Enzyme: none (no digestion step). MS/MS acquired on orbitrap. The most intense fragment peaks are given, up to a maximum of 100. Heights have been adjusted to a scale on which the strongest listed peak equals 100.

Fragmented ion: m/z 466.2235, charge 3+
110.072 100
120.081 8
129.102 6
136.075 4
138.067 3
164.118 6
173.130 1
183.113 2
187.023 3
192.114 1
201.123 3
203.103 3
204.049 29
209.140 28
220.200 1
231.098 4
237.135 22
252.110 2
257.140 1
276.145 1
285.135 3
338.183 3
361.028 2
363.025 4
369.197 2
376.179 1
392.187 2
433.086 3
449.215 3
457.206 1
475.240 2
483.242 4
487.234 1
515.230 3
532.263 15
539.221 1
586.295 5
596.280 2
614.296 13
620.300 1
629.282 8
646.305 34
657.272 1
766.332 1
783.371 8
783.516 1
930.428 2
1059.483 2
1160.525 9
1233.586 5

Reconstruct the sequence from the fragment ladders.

The precursor has m/z 466.2235 and charge 3+, which gives a neutral mass of 1395.649 Da.

y ladder as read from the C-terminus, with water plus a proton (19.018) as the base:
y 475.240: +456.222 = a stretch of undetermined residues
y 532.263: +57.023 = G
y 646.305: +114.042 = N
y 783.371: +137.066 = H
y 930.428: +147.057 = F
y 1160.525: +230.097 = a gap, perhaps E + T, or M + V
Delta mass, final y ion to intact peptide (MH+): 236.13 = a gap, perhaps H + V

b ladder (N-terminus first), start = proton (1.007):
b2 237.135: +236.128 = a gap, perhaps H + V
b3 338.183: +101.048 = T
b5 614.296: +276.113 = a gap, perhaps E + F
b 1059.483: +445.187 = a stretch of undetermined residues
From the last b ion to the whole peptide (MH+, less water): 319.16 = a gap, perhaps R + Y

b 338.183 plus y 930.428 differs from the neutral mass plus two protons by 129.05 = E
b 1059.483 plus y 475.240 differs from the neutral mass plus two protons by 137.06 = H

Combined: <gap 236.128>TEFHNGH<gap 319.16>. These steps give only the mass of each gap.

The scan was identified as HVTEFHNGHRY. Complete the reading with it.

Gap 236.128 -> HV (236.127)
Gap 319.16 -> RY (319.164)
The whole peptide comes to 1395.643 Da, against 1395.649 measured.

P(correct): 99%
Ions assigned:
y(3) 475.240
y(4) 532.263
y(5) 646.305
y(6) 783.371
y(6)^2+ 392.187
y(7) 930.428
y(9) 1160.525
b(2) 237.135
b(3) 338.183
b(5) 614.296
b(6)^2+ 376.179
b(9) 1059.483
y(4)-NH3 515.230
y(5)-NH3 629.282
y(6)-NH3 766.332
y(7)-NH3^2+ 457.206
b(4)-H2O 449.215
b(5)-H2O 596.280
a(2) 209.140
a(5) 586.295
int VT-CO 173.130
int VT-H2O 183.113
int VT 201.123
int TE-CO 203.103
int TE 231.098
int HN 252.110
int FH-CO 257.140
int FH 285.135
Imm-H 110.072
Imm-F 120.081
Imm-Y 136.075